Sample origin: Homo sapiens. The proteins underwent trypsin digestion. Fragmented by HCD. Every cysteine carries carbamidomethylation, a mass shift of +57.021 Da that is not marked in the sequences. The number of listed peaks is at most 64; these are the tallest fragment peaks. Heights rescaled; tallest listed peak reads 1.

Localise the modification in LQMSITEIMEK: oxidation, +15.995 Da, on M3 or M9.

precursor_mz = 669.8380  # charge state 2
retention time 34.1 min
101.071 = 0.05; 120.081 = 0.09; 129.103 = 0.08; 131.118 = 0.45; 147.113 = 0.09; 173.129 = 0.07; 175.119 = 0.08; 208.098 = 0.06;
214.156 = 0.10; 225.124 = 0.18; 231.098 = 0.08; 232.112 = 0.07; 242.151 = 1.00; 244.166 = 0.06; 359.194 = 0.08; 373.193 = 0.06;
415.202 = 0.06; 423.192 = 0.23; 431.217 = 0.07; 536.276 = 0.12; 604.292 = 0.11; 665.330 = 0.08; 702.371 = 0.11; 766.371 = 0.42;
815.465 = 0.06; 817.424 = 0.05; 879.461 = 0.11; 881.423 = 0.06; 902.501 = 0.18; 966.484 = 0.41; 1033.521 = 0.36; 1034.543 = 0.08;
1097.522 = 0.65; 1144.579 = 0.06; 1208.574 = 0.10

M9 is the modified position, so the peptide reads LQMSITEIM[Oxidation]EK. M9 fits y3+ at 423.192, y6+ at 766.371 and y8+ at 966.484; the alternative, M3, fails to.

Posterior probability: 99%
Labelled peaks:
101.071 → immonium Q
129.103 → y1-H2O+
147.113 → y1+
214.156 → a2+
225.124 → b2-NH3+
231.098 → internal TE
242.151 → b2+
359.194 → y3-CH4SO+
373.193 → b3+
423.192 → y3+
431.217 → internal SITE
536.276 → y4+
604.292 → y10-H2O++
702.371 → y6-CH4SO+
766.371 → y6+
879.461 → y7+
966.484 → y8+
1033.521 → y9-CH4SO+
1097.522 → y9+